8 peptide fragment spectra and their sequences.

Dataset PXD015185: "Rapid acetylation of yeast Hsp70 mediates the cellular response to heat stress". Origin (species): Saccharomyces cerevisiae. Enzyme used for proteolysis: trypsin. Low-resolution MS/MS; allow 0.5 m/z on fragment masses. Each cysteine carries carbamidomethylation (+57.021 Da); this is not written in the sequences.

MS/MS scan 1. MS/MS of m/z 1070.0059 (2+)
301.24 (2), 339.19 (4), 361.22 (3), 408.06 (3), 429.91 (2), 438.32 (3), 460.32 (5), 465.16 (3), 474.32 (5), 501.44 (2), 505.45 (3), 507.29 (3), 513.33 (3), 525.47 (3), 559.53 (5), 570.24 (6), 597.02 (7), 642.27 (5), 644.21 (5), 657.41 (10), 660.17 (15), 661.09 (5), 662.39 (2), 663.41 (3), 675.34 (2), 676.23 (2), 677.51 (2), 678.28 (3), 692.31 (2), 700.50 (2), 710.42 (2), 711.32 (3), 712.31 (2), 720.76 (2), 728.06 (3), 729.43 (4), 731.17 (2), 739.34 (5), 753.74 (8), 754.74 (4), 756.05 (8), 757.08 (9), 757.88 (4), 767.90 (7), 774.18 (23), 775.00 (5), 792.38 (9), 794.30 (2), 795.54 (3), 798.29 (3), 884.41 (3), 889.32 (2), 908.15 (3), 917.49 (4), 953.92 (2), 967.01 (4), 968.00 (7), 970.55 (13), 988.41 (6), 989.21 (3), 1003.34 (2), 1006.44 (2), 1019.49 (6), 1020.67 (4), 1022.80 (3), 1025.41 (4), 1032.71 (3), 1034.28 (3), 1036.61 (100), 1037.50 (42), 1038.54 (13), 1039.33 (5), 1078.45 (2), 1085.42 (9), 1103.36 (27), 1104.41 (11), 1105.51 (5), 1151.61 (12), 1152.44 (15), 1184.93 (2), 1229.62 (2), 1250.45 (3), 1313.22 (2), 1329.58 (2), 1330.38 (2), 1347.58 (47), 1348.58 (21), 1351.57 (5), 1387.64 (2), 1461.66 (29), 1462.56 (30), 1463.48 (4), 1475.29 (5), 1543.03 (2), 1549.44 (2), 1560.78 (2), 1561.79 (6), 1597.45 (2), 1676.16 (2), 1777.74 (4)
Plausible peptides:
- GM(+15.99)TGTDVNPVDPSVYTSTGPK (confidence 99%)
Error: +6.3 ppm; Matched intensity: 59%; Cleavages seen: 7 of 20; Observed mass: 2137.997 Da
Matched peaks: 301.24 [y3 +GPK]; 1036.61 [y10]; 1151.61 [y11 +D]; 1347.58 [y13 +PV]; 1461.66 [y14 +N]; 1560.78 [y15 +V]; 678.28 [b7]; 792.38 [b8 +N]; 889.32 [b9 +P]; 988.41 [b10 +V]; 1103.36 [b11 +D]; 1019.49 [y10-NH3]; 1329.58 [y13-H2O]; 660.17 [b7-H2O]; 774.18 [b8-H2O]; 970.55 [b10-H2O]; 1085.42 [b11-H2O]; 661.09 [b7-H2O isotope]; 775.00 [b8-H2O isotope]; 1020.67 [y10-NH3 isotope]; 1037.50 [y10 isotope]; 1104.41 [b11 isotope]; 1348.58 [y13 isotope]; 1462.56 [y14 isotope]

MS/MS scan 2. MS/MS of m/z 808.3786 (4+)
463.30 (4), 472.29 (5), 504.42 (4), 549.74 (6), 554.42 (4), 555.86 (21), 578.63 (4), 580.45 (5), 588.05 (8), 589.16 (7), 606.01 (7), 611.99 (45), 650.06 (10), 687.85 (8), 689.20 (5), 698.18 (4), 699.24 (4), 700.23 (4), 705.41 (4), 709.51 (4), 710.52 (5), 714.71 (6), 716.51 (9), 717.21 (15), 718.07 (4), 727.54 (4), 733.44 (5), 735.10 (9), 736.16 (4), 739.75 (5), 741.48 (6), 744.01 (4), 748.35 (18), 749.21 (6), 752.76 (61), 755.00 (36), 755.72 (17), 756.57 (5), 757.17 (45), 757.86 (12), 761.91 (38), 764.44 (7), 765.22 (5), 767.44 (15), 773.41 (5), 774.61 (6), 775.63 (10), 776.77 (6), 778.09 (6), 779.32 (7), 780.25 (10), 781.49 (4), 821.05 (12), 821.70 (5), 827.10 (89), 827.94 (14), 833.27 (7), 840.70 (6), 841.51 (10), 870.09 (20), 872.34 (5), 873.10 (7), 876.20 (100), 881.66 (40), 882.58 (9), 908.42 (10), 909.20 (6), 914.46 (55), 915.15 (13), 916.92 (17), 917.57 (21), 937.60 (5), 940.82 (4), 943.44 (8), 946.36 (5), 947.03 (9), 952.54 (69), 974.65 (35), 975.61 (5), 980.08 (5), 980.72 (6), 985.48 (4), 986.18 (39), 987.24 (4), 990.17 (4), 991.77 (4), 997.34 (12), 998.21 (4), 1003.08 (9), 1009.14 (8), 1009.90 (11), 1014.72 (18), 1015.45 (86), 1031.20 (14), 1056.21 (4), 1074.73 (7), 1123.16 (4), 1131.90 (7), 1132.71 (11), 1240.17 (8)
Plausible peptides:
- STSTNDFSENSLDAPHDQEVIHTSNPFLK (confidence 99%)
Error: +1.6 ppm; Matched intensity: 37%; Cleavages seen: 13 of 28; Observed mass: 3229.485 Da
Matched peaks: 504.42 [y4]; 705.41 [y6 +SN]; 943.44 [y8 +HT]; 555.86 [y14+++]; 881.66 [y15++ +P]; 916.92 [y16++ +A]; 611.99 [y16+++]; 974.65 [y17++ +D]; 1031.20 [y18++ +L]; 755.00 [y20+++ +NS]; 827.10 [y22+++ +SE]; 876.20 [y23+++ +F]; 914.46 [y24+++ +D]; 986.18 [y26+++ +TN]; 588.05 [y15+++ or b6-H2O]

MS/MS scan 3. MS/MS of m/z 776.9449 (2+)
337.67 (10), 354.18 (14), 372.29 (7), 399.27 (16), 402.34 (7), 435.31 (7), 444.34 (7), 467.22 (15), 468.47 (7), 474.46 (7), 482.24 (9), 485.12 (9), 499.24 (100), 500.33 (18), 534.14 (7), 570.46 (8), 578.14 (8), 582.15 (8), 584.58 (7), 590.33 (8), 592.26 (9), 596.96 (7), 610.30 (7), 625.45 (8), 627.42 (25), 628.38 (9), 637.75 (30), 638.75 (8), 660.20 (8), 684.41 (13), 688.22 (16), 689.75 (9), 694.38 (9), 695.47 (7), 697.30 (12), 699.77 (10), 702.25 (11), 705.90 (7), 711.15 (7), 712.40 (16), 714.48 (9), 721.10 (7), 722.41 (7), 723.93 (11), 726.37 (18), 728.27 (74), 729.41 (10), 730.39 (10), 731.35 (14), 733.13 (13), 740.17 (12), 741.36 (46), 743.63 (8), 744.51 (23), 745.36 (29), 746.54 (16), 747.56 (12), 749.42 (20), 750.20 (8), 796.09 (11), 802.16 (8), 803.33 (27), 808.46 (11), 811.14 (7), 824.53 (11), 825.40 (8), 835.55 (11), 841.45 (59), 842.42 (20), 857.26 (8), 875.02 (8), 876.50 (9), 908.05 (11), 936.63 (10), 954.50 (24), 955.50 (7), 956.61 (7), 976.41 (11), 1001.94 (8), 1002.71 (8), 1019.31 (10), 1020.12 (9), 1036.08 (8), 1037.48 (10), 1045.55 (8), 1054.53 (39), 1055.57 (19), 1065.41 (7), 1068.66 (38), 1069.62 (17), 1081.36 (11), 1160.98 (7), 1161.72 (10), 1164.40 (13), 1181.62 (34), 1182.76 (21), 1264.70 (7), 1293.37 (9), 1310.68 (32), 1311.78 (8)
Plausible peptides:
- NKEINLLTQPINR (confidence 99%)
Error: +1.3 ppm; Matched intensity: 48%; Cleavages seen: 10 of 12; Observed mass: 1551.875 Da
Matched peaks: 402.34 [y3 +INR]; 499.24 [y4 +P]; 627.42 [y5 +Q]; 728.27 [y6 +T]; 841.45 [y7 +L]; 954.50 [y8 +L]; 1068.66 [y9 +N]; 1181.62 [y10 +I]; 1310.68 [y11 +E]; 372.29 [b3 +NKE]; 485.12 [b4 +I]; 712.40 [b6 +NL]; 825.40 [b7 +L]; 1054.53 [b9 +TQ]; 1264.70 [b11 +PI]; 482.24 [y4-NH3]; 610.30 [y5-NH3]; 354.18 [b3-H2O]; 467.22 [b4-H2O]; 582.15 [b5-NH3]; 694.38 [b6-H2O]; 808.46 [b7-NH3]; 1037.48 [b9-NH3]; 500.33 [y4 isotope]; 628.38 [y5 isotope]; 729.41 [y6 isotope]; 842.42 [y7 isotope]; 955.50 [y8 isotope]; 1055.57 [b9 isotope]; 1069.62 [y9 isotope]; 1182.76 [y10 isotope]; 1311.78 [y11 isotope]

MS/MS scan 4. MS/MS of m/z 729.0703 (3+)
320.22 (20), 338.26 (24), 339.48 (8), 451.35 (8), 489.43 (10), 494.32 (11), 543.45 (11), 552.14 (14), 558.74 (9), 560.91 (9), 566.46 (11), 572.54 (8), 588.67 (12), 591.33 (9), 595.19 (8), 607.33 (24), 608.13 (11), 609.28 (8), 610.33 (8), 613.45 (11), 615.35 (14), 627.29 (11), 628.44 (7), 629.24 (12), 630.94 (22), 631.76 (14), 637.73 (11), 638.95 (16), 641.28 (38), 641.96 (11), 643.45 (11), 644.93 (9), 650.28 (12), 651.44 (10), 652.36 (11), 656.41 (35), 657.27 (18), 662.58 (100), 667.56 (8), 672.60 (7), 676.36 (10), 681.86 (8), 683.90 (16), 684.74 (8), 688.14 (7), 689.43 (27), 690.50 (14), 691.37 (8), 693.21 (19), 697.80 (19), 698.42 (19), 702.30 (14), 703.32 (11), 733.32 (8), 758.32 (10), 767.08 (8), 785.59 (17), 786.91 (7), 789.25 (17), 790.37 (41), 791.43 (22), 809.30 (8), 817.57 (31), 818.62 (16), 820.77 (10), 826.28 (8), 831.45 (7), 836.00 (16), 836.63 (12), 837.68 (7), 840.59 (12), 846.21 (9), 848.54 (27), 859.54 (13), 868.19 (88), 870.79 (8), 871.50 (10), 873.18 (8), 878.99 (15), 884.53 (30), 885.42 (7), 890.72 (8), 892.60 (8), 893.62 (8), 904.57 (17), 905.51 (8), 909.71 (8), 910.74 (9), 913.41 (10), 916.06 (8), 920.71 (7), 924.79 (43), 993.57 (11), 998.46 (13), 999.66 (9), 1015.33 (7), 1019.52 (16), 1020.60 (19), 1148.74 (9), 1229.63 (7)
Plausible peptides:
- SIHITGVSNKEDLALIM(+15.99)TVK (confidence 99%)
Error: +3.0 ppm; Matched intensity: 36%; Cleavages seen: 10 of 19; Observed mass: 2184.189 Da
Matched peaks: 494.32 [y4]; 607.33 [y5 +I]; 791.43 [y7 +AL]; 904.57 [y8 +L]; 638.95 [y11++ +KED]; 817.57 [y15++]; 868.19 [y16++ +T]; 924.79 [y17++ +I]; 662.58 [y18+++ +H]; 338.26 [b3 +SIH]; 451.35 [b4 +I]; 641.28 [b12++]; 697.80 [b13++ +L]; 733.32 [b14++ +A]; 790.37 [b15++ +L]; 591.33 [b6-H2O]; 1019.52 [y9 or b10-H2O]; 608.13 [y5 isotope]; 905.51 [y8 isotope]

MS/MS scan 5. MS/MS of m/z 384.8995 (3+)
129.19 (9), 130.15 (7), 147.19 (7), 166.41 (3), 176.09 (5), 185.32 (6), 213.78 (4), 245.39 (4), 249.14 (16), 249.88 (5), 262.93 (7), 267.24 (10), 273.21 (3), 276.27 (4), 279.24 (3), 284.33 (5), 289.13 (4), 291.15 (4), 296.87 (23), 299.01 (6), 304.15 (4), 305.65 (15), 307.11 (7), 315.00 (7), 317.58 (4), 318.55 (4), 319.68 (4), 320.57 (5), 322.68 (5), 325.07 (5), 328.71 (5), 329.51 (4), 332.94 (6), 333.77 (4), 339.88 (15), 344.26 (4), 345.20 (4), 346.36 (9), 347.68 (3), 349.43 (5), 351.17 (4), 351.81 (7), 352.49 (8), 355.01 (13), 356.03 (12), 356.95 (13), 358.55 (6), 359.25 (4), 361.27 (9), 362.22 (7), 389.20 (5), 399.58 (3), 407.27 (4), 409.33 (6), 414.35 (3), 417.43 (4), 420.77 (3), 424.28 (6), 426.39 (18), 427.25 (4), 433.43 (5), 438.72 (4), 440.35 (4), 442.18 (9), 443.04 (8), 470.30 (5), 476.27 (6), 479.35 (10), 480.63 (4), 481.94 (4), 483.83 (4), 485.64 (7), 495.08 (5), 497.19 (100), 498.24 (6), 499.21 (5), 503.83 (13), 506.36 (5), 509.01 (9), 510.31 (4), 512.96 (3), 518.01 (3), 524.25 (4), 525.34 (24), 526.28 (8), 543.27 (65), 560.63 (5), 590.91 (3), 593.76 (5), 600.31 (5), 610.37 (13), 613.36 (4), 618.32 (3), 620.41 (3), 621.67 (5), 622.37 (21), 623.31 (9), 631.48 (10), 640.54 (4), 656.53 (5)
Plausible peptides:
- RVVSTIAAHAK (confidence 99%)
Error: -0.7 ppm; Matched intensity: 34%; Cleavages seen: 5 of 10; Observed mass: 1151.677 Da
Matched peaks: 426.39 [y4]; 497.19 [y5 +A]; 249.14 [y5++]; 610.37 [y6 +I]; 305.65 [y6++]; 442.18 [b4]; 543.27 [b5 +T]; 503.83 [b10++]; 355.01 [y3 or b3]; 427.25 [y4 isotope]; 498.24 [y5 isotope]

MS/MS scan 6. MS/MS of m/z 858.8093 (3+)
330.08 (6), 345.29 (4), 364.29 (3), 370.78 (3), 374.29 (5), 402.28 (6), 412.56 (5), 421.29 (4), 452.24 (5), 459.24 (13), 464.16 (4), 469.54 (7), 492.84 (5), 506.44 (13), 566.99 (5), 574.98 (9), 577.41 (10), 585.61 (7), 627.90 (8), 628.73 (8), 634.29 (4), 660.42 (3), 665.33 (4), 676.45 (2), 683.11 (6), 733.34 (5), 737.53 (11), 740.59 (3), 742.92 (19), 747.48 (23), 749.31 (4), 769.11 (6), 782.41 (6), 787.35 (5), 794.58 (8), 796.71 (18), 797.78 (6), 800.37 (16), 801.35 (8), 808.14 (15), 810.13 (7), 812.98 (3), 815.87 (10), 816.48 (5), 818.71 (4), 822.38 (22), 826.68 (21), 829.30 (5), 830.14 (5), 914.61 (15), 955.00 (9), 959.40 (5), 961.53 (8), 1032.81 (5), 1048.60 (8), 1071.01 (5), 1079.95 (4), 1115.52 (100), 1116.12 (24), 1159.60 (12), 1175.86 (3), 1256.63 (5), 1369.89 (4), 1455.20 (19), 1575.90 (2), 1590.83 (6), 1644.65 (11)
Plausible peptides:
- KGDTVAIYLPM(+15.99)IPEAVIAM(+15.99)LAVAR (confidence 90%)
Error: +3.9 ppm; Matched intensity: 29%; Cleavages seen: 8 of 23; Observed mass: 2573.406 Da
Matched peaks: 345.29 [y3 +VAR]; 747.48 [y7]; 959.40 [y9 +VI]; 1159.60 [y11 +EA]; 1256.63 [y12 +P]; 1369.89 [y13 +I]; 402.28 [b4]; 961.53 [b9]; 914.61 [b17++]; 1115.52 [b21++]

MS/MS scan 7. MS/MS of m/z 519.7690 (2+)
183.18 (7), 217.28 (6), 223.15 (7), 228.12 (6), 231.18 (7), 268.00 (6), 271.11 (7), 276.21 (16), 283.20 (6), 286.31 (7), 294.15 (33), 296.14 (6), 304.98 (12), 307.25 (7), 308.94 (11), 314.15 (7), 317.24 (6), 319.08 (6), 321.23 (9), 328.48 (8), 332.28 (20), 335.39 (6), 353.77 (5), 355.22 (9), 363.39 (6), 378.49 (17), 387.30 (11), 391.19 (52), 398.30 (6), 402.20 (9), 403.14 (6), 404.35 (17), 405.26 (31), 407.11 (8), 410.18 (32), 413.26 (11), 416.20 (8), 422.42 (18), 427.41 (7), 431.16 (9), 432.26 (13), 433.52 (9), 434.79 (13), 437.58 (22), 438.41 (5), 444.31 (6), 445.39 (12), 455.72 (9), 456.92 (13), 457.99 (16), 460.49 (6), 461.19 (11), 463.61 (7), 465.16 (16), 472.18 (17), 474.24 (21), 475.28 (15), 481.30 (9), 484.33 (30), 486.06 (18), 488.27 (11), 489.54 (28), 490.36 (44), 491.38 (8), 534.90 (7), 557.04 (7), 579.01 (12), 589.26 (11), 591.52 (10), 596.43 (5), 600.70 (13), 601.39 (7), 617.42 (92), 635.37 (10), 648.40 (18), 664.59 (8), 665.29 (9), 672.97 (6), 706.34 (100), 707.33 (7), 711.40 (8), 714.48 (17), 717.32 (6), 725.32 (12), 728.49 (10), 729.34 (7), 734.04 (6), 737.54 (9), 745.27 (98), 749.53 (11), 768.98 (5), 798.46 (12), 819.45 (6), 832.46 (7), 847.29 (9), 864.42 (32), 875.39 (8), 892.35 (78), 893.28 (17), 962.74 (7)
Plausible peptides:
- RAYPEQFK (confidence 95%)
Error: -5.8 ppm; Matched intensity: 29%; Cleavages seen: 6 of 7; Observed mass: 1037.523 Da
Matched peaks: 294.15 [y2 +FK]; 422.42 [y3 +Q]; 648.40 [y5 +PE]; 228.12 [b2 +RA]; 391.19 [b3 +Y]; 488.27 [b4 +P]; 617.42 [b5 +E]; 745.27 [b6 +Q]; 892.35 [b7 +F]; 875.39 [b7-NH3]; 276.21 [y2-H2O or y4++]; 893.28 [b7 isotope]

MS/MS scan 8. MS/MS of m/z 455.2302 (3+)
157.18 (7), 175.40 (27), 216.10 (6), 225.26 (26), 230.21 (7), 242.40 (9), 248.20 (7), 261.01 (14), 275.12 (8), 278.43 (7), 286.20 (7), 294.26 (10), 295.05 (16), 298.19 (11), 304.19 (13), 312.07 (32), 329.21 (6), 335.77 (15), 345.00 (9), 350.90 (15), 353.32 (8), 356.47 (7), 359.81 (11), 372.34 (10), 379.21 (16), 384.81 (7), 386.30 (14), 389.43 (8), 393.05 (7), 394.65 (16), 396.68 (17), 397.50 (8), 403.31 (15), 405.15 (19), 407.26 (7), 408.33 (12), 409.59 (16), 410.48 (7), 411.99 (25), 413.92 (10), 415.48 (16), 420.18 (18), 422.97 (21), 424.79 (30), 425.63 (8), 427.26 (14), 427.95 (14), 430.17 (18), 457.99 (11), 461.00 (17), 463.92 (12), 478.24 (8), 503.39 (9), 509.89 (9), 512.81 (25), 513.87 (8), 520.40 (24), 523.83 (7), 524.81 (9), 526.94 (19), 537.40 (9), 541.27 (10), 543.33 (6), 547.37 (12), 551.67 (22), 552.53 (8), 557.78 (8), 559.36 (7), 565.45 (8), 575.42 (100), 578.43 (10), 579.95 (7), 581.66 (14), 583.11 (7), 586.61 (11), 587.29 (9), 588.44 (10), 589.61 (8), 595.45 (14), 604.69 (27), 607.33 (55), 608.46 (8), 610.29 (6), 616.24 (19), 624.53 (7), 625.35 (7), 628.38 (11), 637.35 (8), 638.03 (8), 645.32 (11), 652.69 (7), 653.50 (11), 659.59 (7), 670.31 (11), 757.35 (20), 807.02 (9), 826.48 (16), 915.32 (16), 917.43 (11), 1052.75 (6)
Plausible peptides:
- RPSLSSESAHHR (confidence 99%)
Error: -4.8 ppm; Matched intensity: 18%; Cleavages seen: 5 of 11; Observed mass: 1362.669 Da
Matched peaks: 312.07 [y2 +HR]; 520.40 [y4 +AH]; 607.33 [y5 +S]; 541.27 [b5]; 628.38 [b6 +S]; 757.35 [b7 +E]; 379.21 [b7++]; 422.97 [b8++ +S]; 526.94 [b10++ +AH]; 610.29 [b6-H2O]; 595.45 [b11++ or y11-H2O++]; 608.46 [y5 isotope]